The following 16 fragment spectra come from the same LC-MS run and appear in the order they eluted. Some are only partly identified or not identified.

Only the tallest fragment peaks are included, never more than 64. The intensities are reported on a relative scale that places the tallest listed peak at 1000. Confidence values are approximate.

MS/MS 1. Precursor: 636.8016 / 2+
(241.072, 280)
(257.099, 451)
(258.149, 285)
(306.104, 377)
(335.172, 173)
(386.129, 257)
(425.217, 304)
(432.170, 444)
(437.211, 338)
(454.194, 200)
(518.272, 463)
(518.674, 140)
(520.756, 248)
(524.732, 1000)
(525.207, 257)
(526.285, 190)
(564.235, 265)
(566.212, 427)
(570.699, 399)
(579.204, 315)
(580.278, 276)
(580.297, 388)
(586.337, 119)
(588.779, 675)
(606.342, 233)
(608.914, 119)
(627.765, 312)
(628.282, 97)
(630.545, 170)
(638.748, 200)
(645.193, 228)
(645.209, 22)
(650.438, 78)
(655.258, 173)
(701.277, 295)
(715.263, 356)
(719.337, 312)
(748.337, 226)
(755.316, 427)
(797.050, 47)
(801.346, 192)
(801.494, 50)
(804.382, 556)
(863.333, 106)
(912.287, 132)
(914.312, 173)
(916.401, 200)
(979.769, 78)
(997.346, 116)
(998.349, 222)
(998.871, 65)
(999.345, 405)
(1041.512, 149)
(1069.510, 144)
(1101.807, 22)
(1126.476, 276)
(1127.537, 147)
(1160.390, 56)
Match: unidentified

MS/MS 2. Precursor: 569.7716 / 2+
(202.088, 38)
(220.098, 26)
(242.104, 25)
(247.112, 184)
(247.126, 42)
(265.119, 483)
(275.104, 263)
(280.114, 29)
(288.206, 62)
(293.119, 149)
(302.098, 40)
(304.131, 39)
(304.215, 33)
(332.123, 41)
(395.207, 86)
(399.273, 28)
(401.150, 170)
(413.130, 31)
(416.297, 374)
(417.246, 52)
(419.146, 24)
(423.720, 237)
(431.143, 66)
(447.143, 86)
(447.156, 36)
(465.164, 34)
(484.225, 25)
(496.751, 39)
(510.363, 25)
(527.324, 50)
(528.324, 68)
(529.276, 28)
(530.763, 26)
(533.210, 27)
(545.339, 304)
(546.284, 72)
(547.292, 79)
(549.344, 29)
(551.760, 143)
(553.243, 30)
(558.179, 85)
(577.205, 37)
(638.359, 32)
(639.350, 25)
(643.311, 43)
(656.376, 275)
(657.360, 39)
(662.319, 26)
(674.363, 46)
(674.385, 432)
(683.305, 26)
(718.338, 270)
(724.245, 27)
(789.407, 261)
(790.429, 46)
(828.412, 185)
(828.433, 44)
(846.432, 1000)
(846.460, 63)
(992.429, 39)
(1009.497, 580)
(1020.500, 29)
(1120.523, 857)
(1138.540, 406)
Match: no peptide assigned

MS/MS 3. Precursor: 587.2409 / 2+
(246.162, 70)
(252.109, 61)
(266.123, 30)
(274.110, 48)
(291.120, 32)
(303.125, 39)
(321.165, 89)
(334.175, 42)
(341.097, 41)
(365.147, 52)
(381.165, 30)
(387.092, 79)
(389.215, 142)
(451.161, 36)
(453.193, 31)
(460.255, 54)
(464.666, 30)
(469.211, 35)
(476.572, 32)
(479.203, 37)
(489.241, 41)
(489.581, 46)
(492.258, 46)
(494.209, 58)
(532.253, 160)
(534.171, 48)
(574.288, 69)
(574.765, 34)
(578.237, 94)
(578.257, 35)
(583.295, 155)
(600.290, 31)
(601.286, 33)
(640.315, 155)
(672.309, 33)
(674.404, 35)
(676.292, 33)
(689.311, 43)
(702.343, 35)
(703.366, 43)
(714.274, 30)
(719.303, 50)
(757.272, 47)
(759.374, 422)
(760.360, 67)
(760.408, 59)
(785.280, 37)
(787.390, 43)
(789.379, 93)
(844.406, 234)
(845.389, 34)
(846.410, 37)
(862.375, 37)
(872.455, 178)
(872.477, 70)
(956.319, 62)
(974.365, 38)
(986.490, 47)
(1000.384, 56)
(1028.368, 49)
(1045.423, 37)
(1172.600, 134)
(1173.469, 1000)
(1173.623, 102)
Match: no reliable match

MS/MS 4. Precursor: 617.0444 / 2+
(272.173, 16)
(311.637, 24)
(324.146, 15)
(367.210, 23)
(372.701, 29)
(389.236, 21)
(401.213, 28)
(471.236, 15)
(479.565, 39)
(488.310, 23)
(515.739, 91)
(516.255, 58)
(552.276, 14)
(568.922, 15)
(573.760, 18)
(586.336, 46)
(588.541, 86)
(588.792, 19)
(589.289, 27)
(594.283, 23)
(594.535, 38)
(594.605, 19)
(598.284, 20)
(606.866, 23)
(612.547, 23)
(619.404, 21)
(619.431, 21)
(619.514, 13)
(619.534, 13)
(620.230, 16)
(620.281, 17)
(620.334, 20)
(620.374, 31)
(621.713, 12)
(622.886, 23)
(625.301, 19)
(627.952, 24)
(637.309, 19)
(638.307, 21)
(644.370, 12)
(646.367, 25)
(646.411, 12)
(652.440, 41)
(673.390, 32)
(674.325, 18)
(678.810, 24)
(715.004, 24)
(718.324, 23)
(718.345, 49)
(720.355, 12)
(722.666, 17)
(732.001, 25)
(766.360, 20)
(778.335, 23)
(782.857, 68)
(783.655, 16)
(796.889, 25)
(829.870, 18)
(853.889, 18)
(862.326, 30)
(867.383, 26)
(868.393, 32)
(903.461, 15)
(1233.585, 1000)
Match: unidentified

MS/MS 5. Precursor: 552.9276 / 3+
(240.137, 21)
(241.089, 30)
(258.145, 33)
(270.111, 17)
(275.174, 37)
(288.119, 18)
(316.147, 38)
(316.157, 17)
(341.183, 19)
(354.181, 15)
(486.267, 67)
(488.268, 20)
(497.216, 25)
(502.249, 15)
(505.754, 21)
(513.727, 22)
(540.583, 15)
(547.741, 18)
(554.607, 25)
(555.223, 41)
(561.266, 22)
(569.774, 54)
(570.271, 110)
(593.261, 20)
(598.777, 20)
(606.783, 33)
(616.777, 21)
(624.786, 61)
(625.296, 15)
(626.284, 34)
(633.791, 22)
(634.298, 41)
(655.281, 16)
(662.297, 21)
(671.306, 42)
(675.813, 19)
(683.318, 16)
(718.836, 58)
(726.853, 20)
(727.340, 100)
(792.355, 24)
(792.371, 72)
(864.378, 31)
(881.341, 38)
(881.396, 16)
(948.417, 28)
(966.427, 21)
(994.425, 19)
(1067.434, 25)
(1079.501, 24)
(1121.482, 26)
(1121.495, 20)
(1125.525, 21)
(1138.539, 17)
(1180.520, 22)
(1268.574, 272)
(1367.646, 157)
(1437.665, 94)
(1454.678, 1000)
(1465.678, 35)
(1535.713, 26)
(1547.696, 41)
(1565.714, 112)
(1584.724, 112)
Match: no peptide assigned

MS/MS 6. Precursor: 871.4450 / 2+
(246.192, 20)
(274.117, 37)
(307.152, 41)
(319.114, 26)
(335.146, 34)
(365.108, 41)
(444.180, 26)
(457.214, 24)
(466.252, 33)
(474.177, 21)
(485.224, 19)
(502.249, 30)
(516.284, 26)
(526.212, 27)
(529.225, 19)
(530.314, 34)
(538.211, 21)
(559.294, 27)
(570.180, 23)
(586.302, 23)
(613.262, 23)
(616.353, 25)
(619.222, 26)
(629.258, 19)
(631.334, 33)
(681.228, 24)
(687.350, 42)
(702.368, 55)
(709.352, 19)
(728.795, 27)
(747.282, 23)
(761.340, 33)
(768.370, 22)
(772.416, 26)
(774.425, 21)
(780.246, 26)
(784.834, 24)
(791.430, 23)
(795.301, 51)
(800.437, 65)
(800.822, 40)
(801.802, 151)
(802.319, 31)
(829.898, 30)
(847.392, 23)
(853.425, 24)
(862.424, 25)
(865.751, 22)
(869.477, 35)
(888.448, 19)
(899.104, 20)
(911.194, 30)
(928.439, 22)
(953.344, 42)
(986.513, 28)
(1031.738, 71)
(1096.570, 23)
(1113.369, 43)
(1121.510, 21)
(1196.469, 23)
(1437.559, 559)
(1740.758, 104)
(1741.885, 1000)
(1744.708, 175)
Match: no peptide assigned

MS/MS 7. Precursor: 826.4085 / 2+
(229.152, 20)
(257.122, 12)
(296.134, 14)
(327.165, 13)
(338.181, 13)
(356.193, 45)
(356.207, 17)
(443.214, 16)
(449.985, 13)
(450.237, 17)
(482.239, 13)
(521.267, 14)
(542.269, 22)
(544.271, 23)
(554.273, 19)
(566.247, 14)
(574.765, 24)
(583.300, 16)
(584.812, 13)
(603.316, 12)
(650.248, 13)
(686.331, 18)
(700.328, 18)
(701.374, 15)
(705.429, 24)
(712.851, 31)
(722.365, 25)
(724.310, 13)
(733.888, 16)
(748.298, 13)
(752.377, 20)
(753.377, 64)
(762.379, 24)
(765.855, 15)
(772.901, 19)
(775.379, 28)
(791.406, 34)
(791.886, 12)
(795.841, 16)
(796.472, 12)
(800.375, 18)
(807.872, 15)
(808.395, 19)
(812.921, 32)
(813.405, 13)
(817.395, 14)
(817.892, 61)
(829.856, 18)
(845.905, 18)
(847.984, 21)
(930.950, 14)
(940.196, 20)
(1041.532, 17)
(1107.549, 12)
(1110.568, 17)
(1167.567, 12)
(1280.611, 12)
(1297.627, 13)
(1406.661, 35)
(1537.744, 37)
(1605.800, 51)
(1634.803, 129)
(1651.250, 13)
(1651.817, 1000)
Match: unassigned

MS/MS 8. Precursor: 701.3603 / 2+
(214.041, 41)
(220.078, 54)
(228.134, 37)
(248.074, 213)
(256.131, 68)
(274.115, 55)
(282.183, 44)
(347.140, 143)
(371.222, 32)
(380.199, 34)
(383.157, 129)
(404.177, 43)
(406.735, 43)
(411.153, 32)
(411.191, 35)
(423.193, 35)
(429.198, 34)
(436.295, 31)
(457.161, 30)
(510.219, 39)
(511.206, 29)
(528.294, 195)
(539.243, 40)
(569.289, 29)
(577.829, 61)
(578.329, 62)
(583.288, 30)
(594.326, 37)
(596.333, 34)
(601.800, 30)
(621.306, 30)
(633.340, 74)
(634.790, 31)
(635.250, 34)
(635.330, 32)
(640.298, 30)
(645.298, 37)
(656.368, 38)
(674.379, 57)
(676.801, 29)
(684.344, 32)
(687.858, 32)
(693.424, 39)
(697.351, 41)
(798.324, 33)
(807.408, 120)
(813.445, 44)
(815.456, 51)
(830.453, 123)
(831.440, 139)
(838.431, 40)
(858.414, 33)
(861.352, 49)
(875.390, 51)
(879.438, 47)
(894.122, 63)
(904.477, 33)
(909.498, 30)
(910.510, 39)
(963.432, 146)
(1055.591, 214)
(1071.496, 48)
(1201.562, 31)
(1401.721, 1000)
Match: SC(+57.02)VPKPIEC(+57.02)LAK
Chance of being right: 35%
Next best: anything else (65%)
Interpreted peaks: 220.078 -> a2, 248.074 -> b2, 347.140 -> b3, 528.294 -> y9²⁺, 577.829 -> y10²⁺, 578.329 -> y10²⁺ M+1, 830.453 -> y7, 1055.591 -> y9, 1071.496 -> b9, 1401.721 -> p

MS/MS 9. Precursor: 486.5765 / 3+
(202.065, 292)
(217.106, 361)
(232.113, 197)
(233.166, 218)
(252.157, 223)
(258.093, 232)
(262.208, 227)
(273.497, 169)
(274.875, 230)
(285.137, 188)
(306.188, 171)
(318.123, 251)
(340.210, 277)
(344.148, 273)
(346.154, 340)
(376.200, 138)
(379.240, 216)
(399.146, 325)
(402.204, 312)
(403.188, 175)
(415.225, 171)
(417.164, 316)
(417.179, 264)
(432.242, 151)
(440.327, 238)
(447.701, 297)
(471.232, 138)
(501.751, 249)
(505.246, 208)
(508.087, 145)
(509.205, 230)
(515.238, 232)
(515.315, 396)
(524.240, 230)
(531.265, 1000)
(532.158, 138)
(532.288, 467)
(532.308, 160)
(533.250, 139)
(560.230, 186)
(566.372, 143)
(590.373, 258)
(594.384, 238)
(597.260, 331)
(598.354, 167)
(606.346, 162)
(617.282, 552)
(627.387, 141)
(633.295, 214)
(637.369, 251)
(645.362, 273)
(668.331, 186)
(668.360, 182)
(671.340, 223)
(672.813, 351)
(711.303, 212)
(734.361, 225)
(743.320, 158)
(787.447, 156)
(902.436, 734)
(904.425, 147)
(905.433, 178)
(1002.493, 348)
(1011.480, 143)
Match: not identified

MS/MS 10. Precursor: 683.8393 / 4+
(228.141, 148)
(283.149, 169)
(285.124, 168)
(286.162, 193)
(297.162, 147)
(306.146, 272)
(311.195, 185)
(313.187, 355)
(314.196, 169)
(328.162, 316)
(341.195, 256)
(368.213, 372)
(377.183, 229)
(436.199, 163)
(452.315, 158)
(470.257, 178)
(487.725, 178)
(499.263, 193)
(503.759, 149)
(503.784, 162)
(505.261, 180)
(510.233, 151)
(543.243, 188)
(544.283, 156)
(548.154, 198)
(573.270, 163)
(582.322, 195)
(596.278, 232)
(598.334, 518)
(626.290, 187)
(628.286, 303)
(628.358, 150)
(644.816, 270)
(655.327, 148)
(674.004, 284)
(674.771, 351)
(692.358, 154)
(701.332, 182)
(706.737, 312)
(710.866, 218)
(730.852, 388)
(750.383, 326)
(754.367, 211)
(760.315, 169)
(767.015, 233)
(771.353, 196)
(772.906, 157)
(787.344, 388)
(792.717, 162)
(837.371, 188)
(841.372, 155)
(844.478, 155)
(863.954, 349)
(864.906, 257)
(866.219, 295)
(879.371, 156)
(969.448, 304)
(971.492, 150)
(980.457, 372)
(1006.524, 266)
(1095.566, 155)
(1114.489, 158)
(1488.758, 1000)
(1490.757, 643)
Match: no reliable match

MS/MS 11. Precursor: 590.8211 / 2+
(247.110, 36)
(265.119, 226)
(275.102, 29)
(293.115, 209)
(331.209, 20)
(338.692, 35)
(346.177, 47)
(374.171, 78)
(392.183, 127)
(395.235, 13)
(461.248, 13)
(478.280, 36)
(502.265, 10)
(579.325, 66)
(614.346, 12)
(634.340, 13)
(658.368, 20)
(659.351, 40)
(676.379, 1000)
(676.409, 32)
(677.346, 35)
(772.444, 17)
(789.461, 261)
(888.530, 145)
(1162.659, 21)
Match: not identified

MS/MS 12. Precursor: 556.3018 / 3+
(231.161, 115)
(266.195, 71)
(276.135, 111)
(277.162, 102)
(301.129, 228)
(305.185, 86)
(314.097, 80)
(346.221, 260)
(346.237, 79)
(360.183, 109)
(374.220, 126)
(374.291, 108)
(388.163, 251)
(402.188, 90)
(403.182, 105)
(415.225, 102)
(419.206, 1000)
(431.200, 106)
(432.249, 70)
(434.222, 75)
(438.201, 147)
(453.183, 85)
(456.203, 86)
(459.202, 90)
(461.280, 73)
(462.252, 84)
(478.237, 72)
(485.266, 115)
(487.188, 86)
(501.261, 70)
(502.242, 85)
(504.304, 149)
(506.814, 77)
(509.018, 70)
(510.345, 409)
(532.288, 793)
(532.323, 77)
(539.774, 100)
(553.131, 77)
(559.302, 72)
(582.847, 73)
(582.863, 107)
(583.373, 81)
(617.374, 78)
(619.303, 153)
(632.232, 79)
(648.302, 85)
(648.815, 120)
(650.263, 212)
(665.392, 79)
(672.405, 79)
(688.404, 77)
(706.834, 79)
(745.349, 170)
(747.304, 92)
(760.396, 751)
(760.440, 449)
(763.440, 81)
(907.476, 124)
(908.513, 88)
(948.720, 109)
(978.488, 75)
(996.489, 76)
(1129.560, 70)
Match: RFDILDFSYHLLK
Chance of being right: 80%
Next best: anything else (20%)
Interpreted peaks: 388.163 -> int(SYH), 419.206 -> b3, 510.345 -> y4, 532.288 -> b4, 559.302 -> y9-H2O²⁺, 760.396 -> b6, 760.440 -> y6, 907.476 -> b7

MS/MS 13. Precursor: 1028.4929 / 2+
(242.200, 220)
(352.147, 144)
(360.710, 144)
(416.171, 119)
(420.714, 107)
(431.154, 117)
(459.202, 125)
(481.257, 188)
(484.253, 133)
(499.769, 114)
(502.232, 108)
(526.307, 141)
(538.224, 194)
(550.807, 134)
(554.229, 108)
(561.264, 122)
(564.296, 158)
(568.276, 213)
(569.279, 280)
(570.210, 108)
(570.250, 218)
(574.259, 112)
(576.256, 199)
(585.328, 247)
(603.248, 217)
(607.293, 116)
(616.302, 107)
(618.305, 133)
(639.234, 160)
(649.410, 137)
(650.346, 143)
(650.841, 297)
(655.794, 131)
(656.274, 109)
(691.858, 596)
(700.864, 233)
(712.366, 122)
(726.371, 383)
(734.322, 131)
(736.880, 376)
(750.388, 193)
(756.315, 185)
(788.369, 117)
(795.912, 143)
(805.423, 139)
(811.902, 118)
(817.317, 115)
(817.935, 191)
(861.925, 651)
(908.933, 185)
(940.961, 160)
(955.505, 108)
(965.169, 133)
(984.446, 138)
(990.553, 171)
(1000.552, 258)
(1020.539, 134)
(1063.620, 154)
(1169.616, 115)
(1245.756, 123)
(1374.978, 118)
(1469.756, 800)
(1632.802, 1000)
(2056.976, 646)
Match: no reliable match

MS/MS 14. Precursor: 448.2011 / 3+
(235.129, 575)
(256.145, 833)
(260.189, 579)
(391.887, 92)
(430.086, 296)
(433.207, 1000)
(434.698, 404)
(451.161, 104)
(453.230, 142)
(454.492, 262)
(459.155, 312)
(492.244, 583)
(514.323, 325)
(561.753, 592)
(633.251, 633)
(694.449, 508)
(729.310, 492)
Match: unknown

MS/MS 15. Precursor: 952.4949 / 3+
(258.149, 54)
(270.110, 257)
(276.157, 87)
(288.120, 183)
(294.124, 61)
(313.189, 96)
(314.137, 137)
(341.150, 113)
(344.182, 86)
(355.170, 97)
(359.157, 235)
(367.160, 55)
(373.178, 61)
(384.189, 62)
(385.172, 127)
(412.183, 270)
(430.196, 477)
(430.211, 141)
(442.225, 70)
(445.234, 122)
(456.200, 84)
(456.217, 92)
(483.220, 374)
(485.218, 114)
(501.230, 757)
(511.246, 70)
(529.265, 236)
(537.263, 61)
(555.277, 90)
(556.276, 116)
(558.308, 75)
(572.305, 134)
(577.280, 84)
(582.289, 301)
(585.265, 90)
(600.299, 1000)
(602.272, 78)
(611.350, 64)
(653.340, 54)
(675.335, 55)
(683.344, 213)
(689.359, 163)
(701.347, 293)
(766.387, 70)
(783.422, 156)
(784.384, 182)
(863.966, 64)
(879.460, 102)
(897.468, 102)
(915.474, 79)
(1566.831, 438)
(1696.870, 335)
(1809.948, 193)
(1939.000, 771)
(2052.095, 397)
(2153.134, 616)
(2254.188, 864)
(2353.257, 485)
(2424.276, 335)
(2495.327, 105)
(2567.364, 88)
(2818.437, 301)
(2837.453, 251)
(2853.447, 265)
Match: unassigned

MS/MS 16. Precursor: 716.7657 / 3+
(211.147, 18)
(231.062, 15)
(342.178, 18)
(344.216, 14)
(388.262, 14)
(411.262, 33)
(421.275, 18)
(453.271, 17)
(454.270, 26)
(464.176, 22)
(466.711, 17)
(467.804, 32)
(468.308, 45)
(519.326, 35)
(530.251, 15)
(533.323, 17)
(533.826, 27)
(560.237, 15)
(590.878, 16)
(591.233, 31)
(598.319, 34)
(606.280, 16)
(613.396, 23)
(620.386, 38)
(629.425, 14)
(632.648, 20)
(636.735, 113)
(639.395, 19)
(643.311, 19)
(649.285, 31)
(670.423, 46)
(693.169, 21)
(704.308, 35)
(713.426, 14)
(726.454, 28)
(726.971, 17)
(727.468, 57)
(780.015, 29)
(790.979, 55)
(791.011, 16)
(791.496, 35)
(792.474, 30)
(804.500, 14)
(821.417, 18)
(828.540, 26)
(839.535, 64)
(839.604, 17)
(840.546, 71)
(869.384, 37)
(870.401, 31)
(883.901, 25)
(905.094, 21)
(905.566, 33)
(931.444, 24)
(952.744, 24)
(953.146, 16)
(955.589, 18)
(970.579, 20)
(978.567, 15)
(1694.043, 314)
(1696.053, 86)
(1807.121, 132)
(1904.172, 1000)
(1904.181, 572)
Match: unidentified

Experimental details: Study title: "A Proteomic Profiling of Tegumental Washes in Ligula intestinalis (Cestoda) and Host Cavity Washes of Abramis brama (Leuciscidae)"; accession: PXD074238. The study characterises the host–parasite interface between Ligula intestinalis plerocercoids and their fish host, the common bream. Proteomes of tegumental washes from the parasite surface and of body cavity washes from infected and uninfected bream were compared, with each sample run in duplicate. Conditions of this sample: extract: PBS wash with protease inhibitors. The enzyme used for digestion was trypsin. Recorded on timsTOF Pro.